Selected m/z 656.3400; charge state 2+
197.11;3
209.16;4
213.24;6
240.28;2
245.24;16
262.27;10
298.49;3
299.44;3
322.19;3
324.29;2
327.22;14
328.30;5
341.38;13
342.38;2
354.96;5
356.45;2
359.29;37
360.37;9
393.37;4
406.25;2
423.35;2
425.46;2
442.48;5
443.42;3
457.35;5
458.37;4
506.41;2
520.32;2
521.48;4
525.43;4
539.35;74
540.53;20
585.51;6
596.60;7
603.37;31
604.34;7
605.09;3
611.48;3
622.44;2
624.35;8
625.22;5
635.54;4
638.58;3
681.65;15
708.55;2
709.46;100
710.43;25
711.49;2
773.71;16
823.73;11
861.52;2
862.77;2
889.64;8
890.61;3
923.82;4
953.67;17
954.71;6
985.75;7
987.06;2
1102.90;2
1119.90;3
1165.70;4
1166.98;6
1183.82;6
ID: LGRPDGIPM[+15.9949]PDK
Estimated confidence: very high, 99%
Monoisotopic mass: 1310.6653 Da
Mass error: +0.1 ppm
Share of listed intensity explained: 72%
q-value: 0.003
Taxon: Mus musculus
Neutral mass: 1310.665 Da
Peptide ends: one end was not made by the enzyme
Residues whose order the peaks leave open: L1-R3, P4-D5
Annotation: 709.46 b7 | 539.35 b5 | 359.29 y3 | 603.37 y5 | 710.43 b7 isotope | 540.53 b5 isotope | 953.67 b9 | 773.71 y7 | 245.24 y2-NH3 | 681.65 a7 | 327.22 b3 | 341.38 y3-H2O | 262.27 y2 | 360.37 y3 isotope | 596.60 b6 | 604.34 y5 isotope | 954.71 b9 isotope | 1165.70 b11 | 521.48 b5-H2O | 506.41 y4 | 406.25 b4-H2O

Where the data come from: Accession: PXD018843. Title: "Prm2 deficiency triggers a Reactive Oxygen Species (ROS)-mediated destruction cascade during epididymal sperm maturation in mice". The sample originates from Mus musculus. enzyme=trypsin. Recorded with CID fragmentation (instrument: LTQ Orbitrap Elite). The fragment scans are low resolution (about ±0.5 m/z).